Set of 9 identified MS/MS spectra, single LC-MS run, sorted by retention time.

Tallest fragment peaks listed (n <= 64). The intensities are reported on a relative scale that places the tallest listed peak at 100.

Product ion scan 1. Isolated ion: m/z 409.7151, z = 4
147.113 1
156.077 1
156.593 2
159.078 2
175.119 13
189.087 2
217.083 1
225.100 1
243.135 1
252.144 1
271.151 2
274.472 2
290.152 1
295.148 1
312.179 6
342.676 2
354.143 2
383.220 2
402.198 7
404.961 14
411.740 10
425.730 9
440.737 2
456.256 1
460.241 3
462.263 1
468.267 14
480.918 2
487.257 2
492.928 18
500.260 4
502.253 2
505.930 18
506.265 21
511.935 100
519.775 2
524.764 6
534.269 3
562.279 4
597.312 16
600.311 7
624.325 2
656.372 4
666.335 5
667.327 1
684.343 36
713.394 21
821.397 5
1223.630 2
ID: TGGRLESLHSEGVHR as its M+1 isotope
Certainty: 99%
Molecular formula: C67H111N25O23 | Order not shown by the fragments: G3-L8, G12-V13
Labelled peaks:
147.113 1 none
156.077 1 none
156.593 2 y2²⁺
159.078 2 b2
175.119 13 y1
189.087 2 internal ES-CO
217.083 1 internal ES
225.100 1 internal HS
243.135 1 internal LE
252.144 1 none
271.151 2 internal GGR
274.472 2 y7³⁺
290.152 1 y5-H2O²⁺
295.148 1 y2-NH3
312.179 6 y2
342.676 2 y6²⁺
354.143 2 internal HSE
383.220 2 none
402.198 7 y7-H2O²⁺
404.961 14 p-H2O⁴⁺
411.740 10 none
425.730 9 none
440.737 2 none
456.256 1 internal GRLE
460.241 3 none
462.263 1 none
468.267 14 y4
480.918 2 none
487.257 2 none
492.928 18 y13³⁺
500.260 4 none
502.253 2 y9-H2O²⁺
505.930 18 none
506.265 21 none
511.935 100 y14³⁺
519.775 2 b10²⁺
524.764 6 none
534.269 3 none
562.279 4 none
597.312 16 y5
600.311 7 none
624.325 2 none
656.372 4 none
666.335 5 y6-H2O
667.327 1 none
684.343 36 y6
713.394 21 none
821.397 5 y7
1223.630 2 none

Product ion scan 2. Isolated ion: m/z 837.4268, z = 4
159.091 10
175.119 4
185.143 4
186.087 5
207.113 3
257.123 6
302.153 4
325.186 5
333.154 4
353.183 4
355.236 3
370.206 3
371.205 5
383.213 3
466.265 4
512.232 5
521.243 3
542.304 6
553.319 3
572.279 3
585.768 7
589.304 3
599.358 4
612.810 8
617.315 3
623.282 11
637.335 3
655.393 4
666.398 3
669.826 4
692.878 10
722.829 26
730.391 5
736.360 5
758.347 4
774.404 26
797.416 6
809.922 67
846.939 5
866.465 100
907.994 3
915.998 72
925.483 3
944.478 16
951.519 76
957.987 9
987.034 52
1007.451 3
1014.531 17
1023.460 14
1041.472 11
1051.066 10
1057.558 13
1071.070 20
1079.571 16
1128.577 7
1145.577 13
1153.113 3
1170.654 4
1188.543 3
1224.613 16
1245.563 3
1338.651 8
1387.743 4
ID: YPLNTFSMSFGQAAVLAYVRPSASFSIHQR as its M+1 isotope
Certainty: 90%
Molecular formula: C153H229N41O42S | Order not shown by the fragments: Y1-T5, S7-S9, V19-S26, I27-Q29
Labelled peaks:
159.091 10 none
175.119 4 y1
185.143 4 none
186.087 5 internal GQ
207.113 3 none
257.123 6 internal GQA
302.153 4 none
325.186 5 internal PLN
333.154 4 internal FGQ
353.183 4 none
355.236 3 internal AAVL
370.206 3 internal QAAV
371.205 5 none
383.213 3 none
466.265 4 none
512.232 5 none
521.243 3 none
542.304 6 none
553.319 3 y4
572.279 3 b5-NH3
585.768 7 none
589.304 3 b5
599.358 4 none
612.810 8 none
617.315 3 none
623.282 11 none
637.335 3 none
655.393 4 none
666.398 3 none
669.826 4 none
692.878 10 y12²⁺
722.829 26 none
730.391 5 none
736.360 5 b6
758.347 4 none
774.404 26 y13²⁺
797.416 6 none
809.922 67 y14²⁺
846.939 5 none
866.465 100 y15²⁺
907.994 3 none
915.998 72 y16²⁺
925.483 3 none
944.478 16 none
951.519 76 y17²⁺
957.987 9 none
987.034 52 y18²⁺
1007.451 3 none
1014.531 17 none
1023.460 14 b9-H2O
1041.472 11 b9
1051.066 10 y19²⁺
1057.558 13 none
1071.070 20 y20-NH3²⁺
1079.571 16 y20²⁺
1128.577 7 none
1145.577 13 none
1153.113 3 y21²⁺
1170.654 4 none
1188.543 3 b10
1224.613 16 none
1245.563 3 b11
1338.651 8 none
1387.743 4 none

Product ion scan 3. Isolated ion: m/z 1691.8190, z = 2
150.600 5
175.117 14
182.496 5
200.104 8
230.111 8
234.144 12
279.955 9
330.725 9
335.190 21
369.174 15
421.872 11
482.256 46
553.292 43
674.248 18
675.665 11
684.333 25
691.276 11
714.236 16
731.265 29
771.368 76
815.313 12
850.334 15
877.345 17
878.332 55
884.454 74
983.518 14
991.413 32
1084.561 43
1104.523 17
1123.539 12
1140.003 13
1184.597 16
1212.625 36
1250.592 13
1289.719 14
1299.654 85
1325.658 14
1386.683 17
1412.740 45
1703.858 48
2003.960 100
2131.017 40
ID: QTTMNDGFLLQQGQDYQLSQTVLSMAFTSK as its M+2 isotope
Certainty: 95%
Molecular formula: C146H230N38O50S2 | Order not shown by the fragments: Q1-T2, T3-D6, G7-Q12, G13-D15, Y16-Q17, S29-K30
Labelled peaks:
150.600 5 none
175.117 14 none
182.496 5 none
200.104 8 none
230.111 8 b2
234.144 12 y2
279.955 9 none
330.725 9 none
335.190 21 y3
369.174 15 none
421.872 11 none
482.256 46 y4
553.292 43 y5
674.248 18 b6-NH3
675.665 11 none
684.333 25 y6
691.276 11 b6
714.236 16 none
731.265 29 b7-NH3
771.368 76 y7
815.313 12 none
850.334 15 none
877.345 17 b8-H2O
878.332 55 b8-NH3
884.454 74 y8
983.518 14 y9
991.413 32 b9-NH3
1084.561 43 y10
1104.523 17 none
1123.539 12 none
1140.003 13 none
1184.597 16 none
1212.625 36 y11
1250.592 13 none
1289.719 14 none
1299.654 85 y12
1325.658 14 none
1386.683 17 none
1412.740 45 y13
1703.858 48 y15
2003.960 100 y18
2131.017 40 none

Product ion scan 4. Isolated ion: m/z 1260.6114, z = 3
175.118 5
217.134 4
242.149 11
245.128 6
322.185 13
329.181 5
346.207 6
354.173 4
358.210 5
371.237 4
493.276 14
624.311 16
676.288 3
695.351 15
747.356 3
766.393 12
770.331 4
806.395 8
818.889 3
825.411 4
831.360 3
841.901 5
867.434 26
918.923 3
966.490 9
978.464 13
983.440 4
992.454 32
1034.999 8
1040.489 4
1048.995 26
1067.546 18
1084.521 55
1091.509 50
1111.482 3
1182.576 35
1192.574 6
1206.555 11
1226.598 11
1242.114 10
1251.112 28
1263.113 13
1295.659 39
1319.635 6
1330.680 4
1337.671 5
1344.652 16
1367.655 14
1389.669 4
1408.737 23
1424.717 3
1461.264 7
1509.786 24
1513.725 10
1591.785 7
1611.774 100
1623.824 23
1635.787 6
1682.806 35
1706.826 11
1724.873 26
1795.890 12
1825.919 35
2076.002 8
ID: NKETGWDTPIHVDAASGGFIAPFLYPELEWDFR as its M+1 isotope
Certainty: 90%
Molecular formula: C177H248N42O51 | Order not shown by the fragments: N1-D7, T8-D13, S16-G18, P22-F23, P26-D31
Labelled peaks:
175.118 5 y1
217.134 4 internal PF-CO
242.149 11 none
245.128 6 internal PF
322.185 13 y2
329.181 5 none
346.207 6 none
354.173 4 b3-H2O
358.210 5 internal PFL
371.237 4 none
493.276 14 none
624.311 16 none
676.288 3 none
695.351 15 none
747.356 3 b13²⁺
766.393 12 none
770.331 4 internal PELEWD
806.395 8 y12²⁺
818.889 3 none
825.411 4 none
831.360 3 b7
841.901 5 y13²⁺
867.434 26 none
918.923 3 b18²⁺
966.490 9 none
978.464 13 none
983.440 4 b19-H2O²⁺
992.454 32 b19²⁺
1034.999 8 none
1040.489 4 b20-NH3²⁺
1048.995 26 b20²⁺
1067.546 18 none
1084.521 55 b21²⁺
1091.509 50 y8
1111.482 3 none
1182.576 35 none
1192.574 6 y21-NH3²⁺
1206.555 11 none
1226.598 11 none
1242.114 10 none
1251.112 28 none
1263.113 13 b24²⁺
1295.659 39 none
1319.635 6 none
1330.680 4 none
1337.671 5 none
1344.652 16 b25²⁺
1367.655 14 y10
1389.669 4 none
1408.737 23 none
1424.717 3 none
1461.264 7 none
1509.786 24 none
1513.725 10 none
1591.785 7 none
1611.774 100 y12
1623.824 23 none
1635.787 6 b15
1682.806 35 y13
1706.826 11 none
1724.873 26 none
1795.890 12 y14
1825.919 35 none
2076.002 8 none

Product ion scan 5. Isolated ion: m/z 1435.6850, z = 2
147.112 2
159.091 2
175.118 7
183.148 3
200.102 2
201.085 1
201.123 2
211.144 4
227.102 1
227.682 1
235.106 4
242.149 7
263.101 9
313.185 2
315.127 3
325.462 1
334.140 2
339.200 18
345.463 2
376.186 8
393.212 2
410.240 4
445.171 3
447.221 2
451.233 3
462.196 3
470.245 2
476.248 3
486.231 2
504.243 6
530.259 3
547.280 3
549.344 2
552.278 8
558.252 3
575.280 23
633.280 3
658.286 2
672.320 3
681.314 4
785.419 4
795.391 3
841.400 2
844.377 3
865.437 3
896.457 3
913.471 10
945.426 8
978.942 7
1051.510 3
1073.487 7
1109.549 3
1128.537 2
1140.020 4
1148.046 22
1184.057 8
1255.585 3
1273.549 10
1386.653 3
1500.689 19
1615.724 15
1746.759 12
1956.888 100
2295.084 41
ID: DFLQAPLQPLMDNLEAQTYETFER as its M+1 isotope
Certainty: 99%
Molecular formula: C128H193N31O42S | Order not shown by the fragments: D1-F2, P6-L7, P9-L10, E15-A16, F22-E23
Labelled peaks:
147.112 2 none
159.091 2 none
175.118 7 y1
183.148 3 internal PL-CO
200.102 2 internal QA
201.085 1 internal EA
201.123 2 none
211.144 4 internal PL
227.102 1 none
227.682 1 none
235.106 4 a2
242.149 7 internal LQ
263.101 9 b2
313.185 2 internal LQA
315.127 3 none
325.462 1 none
334.140 2 none
339.200 18 internal PLQ
345.463 2 none
376.186 8 b3
393.212 2 none
410.240 4 internal LQAP
445.171 3 none
447.221 2 none
451.233 3 y3
462.196 3 none
470.245 2 none
476.248 3 a4
486.231 2 b4-H2O
504.243 6 b4
530.259 3 none
547.280 3 none
549.344 2 none
552.278 8 y4
558.252 3 b5-NH3
575.280 23 b5
633.280 3 none
658.286 2 none
672.320 3 none
681.314 4 y5
785.419 4 b7
795.391 3 none
841.400 2 none
844.377 3 y6
865.437 3 none
896.457 3 b8-NH3
913.471 10 b8
945.426 8 y7
978.942 7 y16²⁺
1051.510 3 none
1073.487 7 y8
1109.549 3 none
1128.537 2 none
1140.020 4 none
1148.046 22 y19²⁺
1184.057 8 none
1255.585 3 none
1273.549 10 y10
1386.653 3 y11
1500.689 19 y12
1615.724 15 y13
1746.759 12 y14
1956.888 100 y16
2295.084 41 y19

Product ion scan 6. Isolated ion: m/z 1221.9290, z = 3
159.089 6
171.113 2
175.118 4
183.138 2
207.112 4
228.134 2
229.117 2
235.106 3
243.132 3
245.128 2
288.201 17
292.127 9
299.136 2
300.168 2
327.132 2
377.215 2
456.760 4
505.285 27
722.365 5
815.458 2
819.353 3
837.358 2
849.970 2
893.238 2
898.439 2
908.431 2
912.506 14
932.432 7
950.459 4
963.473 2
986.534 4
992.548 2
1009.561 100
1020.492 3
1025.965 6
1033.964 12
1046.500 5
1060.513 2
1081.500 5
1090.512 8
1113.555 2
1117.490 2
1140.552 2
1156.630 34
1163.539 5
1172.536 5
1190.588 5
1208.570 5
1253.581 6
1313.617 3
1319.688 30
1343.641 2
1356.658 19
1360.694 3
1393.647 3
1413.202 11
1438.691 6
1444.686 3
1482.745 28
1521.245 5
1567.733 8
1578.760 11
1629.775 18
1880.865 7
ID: SFGLTDSEIANFREPSEWLYYFPPLAVEDLR as its M+2 isotope
Certainty: 99%
Molecular formula: C171H245N39O51 | Order not shown by the fragments: S1-F2, L4-T5, S7-E8, A10-F12, P15-E17, L25-D29
Labelled peaks:
159.089 6 W immonium
171.113 2 internal GL
175.118 4 y1
183.138 2 none
207.112 4 a2
228.134 2 none
229.117 2 internal VE
235.106 3 b2
243.132 3 internal EI
245.128 2 internal FP
288.201 17 y2
292.127 9 b3
299.136 2 internal YY-CO
300.168 2 internal WL
327.132 2 internal YY
377.215 2 none
456.760 4 y8²⁺
505.285 27 y9²⁺
722.365 5 none
815.458 2 y7
819.353 3 b8-H2O
837.358 2 b8
849.970 2 none
893.238 2 none
898.439 2 none
908.431 2 none
912.506 14 y8
932.432 7 b9-H2O
950.459 4 none
963.473 2 none
986.534 4 none
992.548 2 y9-NH3
1009.561 100 y9
1020.492 3 none
1025.965 6 none
1033.964 12 b18²⁺
1046.500 5 none
1060.513 2 none
1081.500 5 b19-H2O²⁺
1090.512 8 b19²⁺
1113.555 2 none
1117.490 2 none
1140.552 2 none
1156.630 34 y10
1163.539 5 b20-NH3²⁺
1172.536 5 none
1190.588 5 y19²⁺
1208.570 5 none
1253.581 6 b21²⁺
1313.617 3 none
1319.688 30 y11
1343.641 2 none
1356.658 19 y22²⁺
1360.694 3 none
1393.647 3 none
1413.202 11 y23²⁺
1438.691 6 b13
1444.686 3 none
1482.745 28 y12
1521.245 5 y25²⁺
1567.733 8 b14
1578.760 11 y26²⁺
1629.775 18 none
1880.865 7 b17

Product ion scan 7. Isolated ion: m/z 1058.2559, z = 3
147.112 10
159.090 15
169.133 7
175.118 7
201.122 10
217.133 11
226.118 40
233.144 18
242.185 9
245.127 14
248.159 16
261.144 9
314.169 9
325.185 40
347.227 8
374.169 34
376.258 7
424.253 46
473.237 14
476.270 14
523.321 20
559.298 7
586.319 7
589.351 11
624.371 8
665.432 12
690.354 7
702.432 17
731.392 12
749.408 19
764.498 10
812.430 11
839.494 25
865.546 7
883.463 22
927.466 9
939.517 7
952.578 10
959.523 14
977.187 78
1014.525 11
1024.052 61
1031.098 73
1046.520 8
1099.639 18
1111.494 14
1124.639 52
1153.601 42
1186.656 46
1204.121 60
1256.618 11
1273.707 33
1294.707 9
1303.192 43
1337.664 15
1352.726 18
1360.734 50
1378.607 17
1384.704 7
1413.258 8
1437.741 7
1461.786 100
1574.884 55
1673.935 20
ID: LKPQVVVTGMAPFEVITSSSFLHLLEVTK as its M+2 isotope
Certainty: 99%
Molecular formula: C147H240N34O41S | Order not shown by the fragments: L1-K2, P3-Q4, G9-A11, P12-E14, V15-I16
Labelled peaks:
147.112 10 y1
159.090 15 none
169.133 7 none
175.118 7 none
201.122 10 internal VT
217.133 11 internal PF-CO
226.118 40 internal PQ
233.144 18 none
242.185 9 b2
245.127 14 internal PF
248.159 16 y2
261.144 9 none
314.169 9 none
325.185 40 internal PQV
347.227 8 y3
374.169 34 internal PFE
376.258 7 none
424.253 46 internal PQVV
473.237 14 internal PFEV
476.270 14 y4
523.321 20 internal PQVVV
559.298 7 none
586.319 7 internal PFEVI
589.351 11 y5
624.371 8 internal PQVVVT
665.432 12 b6
690.354 7 none
702.432 17 y6
731.392 12 y13²⁺
749.408 19 b14²⁺
764.498 10 b7
812.430 11 none
839.494 25 y7
865.546 7 b8
883.463 22 none
927.466 9 none
939.517 7 none
952.578 10 y8
959.523 14 none
977.187 78 y27³⁺
1014.525 11 none
1024.052 61 y18²⁺
1031.098 73 none
1046.520 8 none
1099.639 18 y9
1111.494 14 none
1124.639 52 b11
1153.601 42 y21²⁺
1186.656 46 none
1204.121 60 y22²⁺
1256.618 11 none
1273.707 33 y11
1294.707 9 none
1303.192 43 y24²⁺
1337.664 15 none
1352.726 18 y25²⁺
1360.734 50 y12
1378.607 17 none
1384.704 7 none
1413.258 8 none
1437.741 7 none
1461.786 100 y13
1574.884 55 none
1673.935 20 y15

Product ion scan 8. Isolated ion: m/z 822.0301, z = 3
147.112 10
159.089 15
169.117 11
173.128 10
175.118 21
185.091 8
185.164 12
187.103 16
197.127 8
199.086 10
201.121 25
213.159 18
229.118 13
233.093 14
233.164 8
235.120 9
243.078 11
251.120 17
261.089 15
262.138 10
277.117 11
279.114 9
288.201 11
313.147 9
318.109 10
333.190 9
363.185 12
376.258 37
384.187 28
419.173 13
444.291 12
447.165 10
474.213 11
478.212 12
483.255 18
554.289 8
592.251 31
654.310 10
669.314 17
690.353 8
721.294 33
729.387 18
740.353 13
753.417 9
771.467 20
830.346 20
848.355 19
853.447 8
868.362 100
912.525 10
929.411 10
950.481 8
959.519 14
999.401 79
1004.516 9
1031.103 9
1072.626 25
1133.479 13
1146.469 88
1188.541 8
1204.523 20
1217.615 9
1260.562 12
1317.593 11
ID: EMGFPTNAVADALFMFENDTDK as its M+1 isotope
Certainty: 99%
Molecular formula: C108H159N25O37S2 | Order not shown by the fragments: E1-M2, F4-A8, V9-D11
Labelled peaks:
147.112 10 y1
159.089 15 none
169.117 11 none
173.128 10 none
175.118 21 none
185.091 8 none
185.164 12 none
187.103 16 none
197.127 8 none
199.086 10 none
201.121 25 none
213.159 18 none
229.118 13 none
233.093 14 a2
233.164 8 none
235.120 9 none
243.078 11 b2-H2O
251.120 17 internal FM-CO
261.089 15 b2
262.138 10 y2
277.117 11 internal FE
279.114 9 internal FM
288.201 11 none
313.147 9 internal PTN
318.109 10 b3
333.190 9 none
363.185 12 y3
376.258 37 none
384.187 28 internal PTNA
419.173 13 none
444.291 12 none
447.165 10 b4-H2O
474.213 11 none
478.212 12 y4
483.255 18 internal PTNAV
554.289 8 internal PTNAVA
592.251 31 y5
654.310 10 none
669.314 17 none
690.353 8 none
721.294 33 y6
729.387 18 none
740.353 13 none
753.417 9 none
771.467 20 none
830.346 20 b8-H2O
848.355 19 b8
853.447 8 none
868.362 100 y7
912.525 10 none
929.411 10 b9-H2O
950.481 8 none
959.519 14 none
999.401 79 y8
1004.516 9 none
1031.103 9 none
1072.626 25 none
1133.479 13 b11
1146.469 88 y9
1188.541 8 none
1204.523 20 b12
1217.615 9 none
1260.562 12 none
1317.593 11 b13

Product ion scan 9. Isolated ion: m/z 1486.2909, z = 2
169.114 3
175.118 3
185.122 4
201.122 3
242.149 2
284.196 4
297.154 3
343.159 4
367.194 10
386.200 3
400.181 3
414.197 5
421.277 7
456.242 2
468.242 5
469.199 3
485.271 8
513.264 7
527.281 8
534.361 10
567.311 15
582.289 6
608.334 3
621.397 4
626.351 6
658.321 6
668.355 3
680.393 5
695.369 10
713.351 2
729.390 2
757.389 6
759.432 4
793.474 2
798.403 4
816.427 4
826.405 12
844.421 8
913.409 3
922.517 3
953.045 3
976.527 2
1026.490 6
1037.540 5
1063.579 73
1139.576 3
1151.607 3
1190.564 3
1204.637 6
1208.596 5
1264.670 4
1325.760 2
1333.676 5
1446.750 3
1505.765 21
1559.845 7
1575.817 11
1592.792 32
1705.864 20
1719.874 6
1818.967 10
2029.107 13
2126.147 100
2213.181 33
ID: VAGDGILMSPPLIISPEEIDELISIYGK as its M+2 isotope
Certainty: 99%
Molecular formula: C135H221N29O43S | Order not shown by the fragments: V1-D4, P11-L12, P16-I19, S24-I25, Y26-K28
Labelled peaks:
169.114 3 none
175.118 3 none
185.122 4 none
201.122 3 internal IS
242.149 2 none
284.196 4 internal GIL
297.154 3 none
343.159 4 b4
367.194 10 y3
386.200 3 none
400.181 3 b5
414.197 5 none
421.277 7 internal PPLI
456.242 2 none
468.242 5 none
469.199 3 none
485.271 8 a6
513.264 7 b6
527.281 8 none
534.361 10 internal PPLII
567.311 15 y5
582.289 6 none
608.334 3 b7-H2O
621.397 4 internal PPLIIS
626.351 6 b7
658.321 6 none
668.355 3 none
680.393 5 y6
695.369 10 none
713.351 2 none
729.390 2 a8
757.389 6 b8
759.432 4 none
793.474 2 y7
798.403 4 none
816.427 4 a9
826.405 12 b9-H2O
844.421 8 b9
913.409 3 none
922.517 3 y8
953.045 3 none
976.527 2 none
1026.490 6 none
1037.540 5 y9
1063.579 73 y19²⁺
1139.576 3 none
1151.607 3 b12
1190.564 3 none
1204.637 6 none
1208.596 5 none
1264.670 4 none
1325.760 2 none
1333.676 5 none
1446.750 3 none
1505.765 21 y13
1559.845 7 none
1575.817 11 none
1592.792 32 y14
1705.864 20 y15
1719.874 6 none
1818.967 10 y16
2029.107 13 y18
2126.147 100 y19
2213.181 33 y20

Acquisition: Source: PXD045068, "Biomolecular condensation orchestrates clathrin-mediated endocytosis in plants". The sample is from Arabidopsis thaliana. The sample: strain: PSB-D; material: cell suspension culture. The protease here was trypsin. Spectra from Q Exactive.